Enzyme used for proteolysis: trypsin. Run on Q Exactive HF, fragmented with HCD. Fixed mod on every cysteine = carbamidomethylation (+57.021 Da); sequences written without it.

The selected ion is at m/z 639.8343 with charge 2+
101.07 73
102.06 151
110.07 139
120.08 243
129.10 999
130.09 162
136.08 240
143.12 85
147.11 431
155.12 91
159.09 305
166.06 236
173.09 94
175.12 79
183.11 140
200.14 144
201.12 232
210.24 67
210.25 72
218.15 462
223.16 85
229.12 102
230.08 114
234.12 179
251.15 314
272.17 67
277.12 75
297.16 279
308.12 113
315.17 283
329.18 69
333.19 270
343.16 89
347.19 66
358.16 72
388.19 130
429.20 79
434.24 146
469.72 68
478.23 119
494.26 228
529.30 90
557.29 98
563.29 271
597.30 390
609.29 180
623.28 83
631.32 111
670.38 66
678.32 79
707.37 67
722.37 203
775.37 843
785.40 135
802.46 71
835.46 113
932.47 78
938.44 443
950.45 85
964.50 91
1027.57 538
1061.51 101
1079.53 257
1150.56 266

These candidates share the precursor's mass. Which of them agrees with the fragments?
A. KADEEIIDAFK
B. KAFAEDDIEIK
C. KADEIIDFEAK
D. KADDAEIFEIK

C - KADEIIDFEAK. The counts of b and y ions that match are 7 for A, 5 for B, 17 for C and 6 for D.

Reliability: 0.99
Peak identities:
102.06: E immonium
120.08: F immonium
129.10: y1-H2O
130.09: y1-NH3
147.11: y1
183.11: b2-NH3
200.14: b2
201.12: y2-NH3
218.15: y2
297.16: b3-H2O
315.17: b3
329.18: y3-H2O
347.19: y3
358.16: int. DEI
429.20: int. ADEI
494.26: y4
529.30: a5
557.29: b5
609.29: y5
631.32: precursor-NH3(2+)
670.38: b6
722.37: y6
785.40: b7
835.46: y7
932.47: b8
964.50: y8
1061.51: b9
1079.53: y9
1150.56: y10